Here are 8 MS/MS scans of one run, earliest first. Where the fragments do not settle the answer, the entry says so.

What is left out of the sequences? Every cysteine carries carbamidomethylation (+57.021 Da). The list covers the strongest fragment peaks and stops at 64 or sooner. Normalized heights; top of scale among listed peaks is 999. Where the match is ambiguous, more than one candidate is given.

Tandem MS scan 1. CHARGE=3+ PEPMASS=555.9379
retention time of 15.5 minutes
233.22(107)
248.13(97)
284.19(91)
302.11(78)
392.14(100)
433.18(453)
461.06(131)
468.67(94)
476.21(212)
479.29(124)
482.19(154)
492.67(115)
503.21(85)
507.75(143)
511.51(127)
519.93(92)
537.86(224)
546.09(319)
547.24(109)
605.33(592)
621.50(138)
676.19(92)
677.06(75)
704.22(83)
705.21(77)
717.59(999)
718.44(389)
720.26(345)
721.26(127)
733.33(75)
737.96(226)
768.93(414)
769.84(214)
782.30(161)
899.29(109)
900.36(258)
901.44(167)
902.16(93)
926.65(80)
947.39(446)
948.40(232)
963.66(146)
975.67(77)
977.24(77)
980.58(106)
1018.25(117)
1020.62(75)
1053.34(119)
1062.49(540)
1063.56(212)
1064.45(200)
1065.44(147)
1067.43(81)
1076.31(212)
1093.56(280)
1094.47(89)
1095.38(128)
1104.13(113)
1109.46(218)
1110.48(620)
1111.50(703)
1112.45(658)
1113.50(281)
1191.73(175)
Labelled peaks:
248.13,y2
476.21,z4
605.33,z5
720.26,z6
482.19,z8++
717.59,z13++
782.30,z14++
392.14,c4
704.22,c7
947.39,c9
1062.49,c10
768.93,c14++
Candidate: SESASKPKDDELMTK
Certainty: strong, 85%
Calculated monoisotopic mass: 1664.7927 Da | Backbone bonds with an ion: 9 of 14 | Stretches of unproven order: S3-A4, S5-P7, K8-D9, L12-M13

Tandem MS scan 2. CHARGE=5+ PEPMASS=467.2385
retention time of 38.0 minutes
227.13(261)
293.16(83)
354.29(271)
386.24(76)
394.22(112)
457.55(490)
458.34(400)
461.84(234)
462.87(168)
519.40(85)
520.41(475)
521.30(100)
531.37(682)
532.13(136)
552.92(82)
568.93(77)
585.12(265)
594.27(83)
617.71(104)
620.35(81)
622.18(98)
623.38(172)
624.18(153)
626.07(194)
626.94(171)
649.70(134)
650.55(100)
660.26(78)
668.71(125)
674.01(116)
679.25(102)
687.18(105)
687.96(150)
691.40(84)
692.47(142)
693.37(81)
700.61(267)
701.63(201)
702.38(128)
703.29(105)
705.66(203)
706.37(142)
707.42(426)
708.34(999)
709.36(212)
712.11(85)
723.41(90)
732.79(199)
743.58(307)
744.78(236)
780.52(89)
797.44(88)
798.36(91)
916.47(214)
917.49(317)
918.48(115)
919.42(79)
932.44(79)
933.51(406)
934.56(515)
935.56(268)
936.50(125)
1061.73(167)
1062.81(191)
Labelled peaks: no assignments
Candidate: not identified

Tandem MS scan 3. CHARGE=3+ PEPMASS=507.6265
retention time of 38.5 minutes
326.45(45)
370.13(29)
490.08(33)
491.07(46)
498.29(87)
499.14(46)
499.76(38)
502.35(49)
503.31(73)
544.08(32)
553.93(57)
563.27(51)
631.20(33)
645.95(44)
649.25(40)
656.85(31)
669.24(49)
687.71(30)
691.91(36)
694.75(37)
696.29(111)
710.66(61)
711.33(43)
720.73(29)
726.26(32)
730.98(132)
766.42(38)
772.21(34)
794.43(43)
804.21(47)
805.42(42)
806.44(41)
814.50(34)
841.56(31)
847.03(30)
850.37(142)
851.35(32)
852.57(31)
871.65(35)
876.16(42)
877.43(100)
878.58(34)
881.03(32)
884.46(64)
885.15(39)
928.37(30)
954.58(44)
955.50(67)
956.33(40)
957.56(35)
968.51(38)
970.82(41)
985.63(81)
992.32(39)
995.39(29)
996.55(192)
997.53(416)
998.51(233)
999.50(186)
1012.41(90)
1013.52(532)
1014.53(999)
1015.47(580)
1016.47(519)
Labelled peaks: no assignments
Candidate: unidentified

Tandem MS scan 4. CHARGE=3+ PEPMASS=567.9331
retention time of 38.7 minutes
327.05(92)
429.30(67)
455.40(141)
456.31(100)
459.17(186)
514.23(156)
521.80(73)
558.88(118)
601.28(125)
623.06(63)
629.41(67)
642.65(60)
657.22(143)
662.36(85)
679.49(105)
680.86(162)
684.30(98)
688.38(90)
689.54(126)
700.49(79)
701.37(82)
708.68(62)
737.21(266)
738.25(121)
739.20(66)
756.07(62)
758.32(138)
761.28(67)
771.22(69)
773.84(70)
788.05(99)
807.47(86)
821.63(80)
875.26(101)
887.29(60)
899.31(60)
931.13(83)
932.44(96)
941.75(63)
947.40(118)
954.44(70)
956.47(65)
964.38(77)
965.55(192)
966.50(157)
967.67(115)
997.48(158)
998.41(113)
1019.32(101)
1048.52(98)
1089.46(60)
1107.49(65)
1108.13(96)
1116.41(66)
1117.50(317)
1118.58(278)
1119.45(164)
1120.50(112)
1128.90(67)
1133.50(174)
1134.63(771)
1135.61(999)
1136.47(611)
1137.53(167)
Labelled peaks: no assignments
Candidate: no peptide assigned

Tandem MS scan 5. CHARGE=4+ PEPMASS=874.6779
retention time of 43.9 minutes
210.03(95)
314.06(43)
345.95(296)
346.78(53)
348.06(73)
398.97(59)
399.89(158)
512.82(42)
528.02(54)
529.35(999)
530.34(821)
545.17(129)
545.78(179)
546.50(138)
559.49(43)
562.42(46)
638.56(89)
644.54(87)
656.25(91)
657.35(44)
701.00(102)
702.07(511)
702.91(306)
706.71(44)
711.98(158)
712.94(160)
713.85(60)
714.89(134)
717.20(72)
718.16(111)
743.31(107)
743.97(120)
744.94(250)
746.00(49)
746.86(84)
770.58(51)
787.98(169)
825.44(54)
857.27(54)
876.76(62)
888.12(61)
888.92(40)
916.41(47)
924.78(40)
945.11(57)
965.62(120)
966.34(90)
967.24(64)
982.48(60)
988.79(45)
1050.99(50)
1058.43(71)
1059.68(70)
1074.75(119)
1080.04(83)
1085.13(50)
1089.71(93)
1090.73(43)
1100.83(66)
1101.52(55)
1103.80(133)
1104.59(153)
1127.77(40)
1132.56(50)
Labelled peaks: no assignments
Candidate: no reliable match

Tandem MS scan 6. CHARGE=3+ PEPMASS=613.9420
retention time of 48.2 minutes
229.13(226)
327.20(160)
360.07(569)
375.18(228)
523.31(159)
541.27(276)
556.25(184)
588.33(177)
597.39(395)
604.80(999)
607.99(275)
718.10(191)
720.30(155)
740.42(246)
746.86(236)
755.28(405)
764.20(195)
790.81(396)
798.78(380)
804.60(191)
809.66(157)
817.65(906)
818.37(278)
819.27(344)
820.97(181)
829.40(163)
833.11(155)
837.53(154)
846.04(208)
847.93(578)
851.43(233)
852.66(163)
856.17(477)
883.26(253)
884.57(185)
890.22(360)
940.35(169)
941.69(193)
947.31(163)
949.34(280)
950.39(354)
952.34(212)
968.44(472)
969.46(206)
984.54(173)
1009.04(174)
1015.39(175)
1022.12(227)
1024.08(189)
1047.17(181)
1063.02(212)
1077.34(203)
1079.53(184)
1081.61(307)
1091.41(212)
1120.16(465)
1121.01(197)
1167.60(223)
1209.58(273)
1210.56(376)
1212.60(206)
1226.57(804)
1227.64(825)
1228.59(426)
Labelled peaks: no assignments
Candidate: unknown

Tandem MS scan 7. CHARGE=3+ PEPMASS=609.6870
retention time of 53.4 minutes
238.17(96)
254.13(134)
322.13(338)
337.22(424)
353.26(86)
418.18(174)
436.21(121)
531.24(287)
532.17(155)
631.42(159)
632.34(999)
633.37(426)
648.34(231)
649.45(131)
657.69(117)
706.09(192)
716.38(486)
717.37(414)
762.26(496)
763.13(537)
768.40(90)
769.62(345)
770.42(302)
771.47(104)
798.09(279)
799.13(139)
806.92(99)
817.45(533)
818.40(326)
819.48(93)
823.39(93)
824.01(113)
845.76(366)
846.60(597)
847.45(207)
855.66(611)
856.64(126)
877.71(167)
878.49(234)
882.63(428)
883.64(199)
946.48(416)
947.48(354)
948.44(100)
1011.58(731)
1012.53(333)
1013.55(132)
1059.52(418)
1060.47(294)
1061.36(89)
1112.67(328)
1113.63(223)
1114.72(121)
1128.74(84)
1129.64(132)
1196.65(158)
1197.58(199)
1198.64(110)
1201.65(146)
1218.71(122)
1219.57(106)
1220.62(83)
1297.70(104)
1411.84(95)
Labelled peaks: no assignments
Candidate: unassigned

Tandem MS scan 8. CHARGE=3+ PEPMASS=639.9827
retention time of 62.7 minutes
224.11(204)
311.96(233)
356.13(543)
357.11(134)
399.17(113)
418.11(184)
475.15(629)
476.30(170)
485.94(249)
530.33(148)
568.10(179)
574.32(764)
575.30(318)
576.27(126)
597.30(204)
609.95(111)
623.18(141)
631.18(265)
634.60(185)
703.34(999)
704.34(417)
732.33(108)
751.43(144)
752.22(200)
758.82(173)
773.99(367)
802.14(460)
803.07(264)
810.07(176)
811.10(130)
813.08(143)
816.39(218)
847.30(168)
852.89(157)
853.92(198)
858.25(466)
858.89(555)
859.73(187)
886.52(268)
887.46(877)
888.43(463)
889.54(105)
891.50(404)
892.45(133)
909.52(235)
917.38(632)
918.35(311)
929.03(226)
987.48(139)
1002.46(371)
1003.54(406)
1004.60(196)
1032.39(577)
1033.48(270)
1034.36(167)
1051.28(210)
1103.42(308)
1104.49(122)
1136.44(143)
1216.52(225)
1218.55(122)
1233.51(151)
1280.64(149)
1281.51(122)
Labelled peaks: no assignments
Candidate: unassigned

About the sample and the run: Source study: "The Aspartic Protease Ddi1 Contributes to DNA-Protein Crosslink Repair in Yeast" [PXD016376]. Taxon: Saccharomyces cerevisiae. The sample: material: chromatin fraction. Protein digestion was performed with trypsin. Acquired on Orbitrap Fusion with EThcD. Fragment m/z values are accurate only to about 0.5.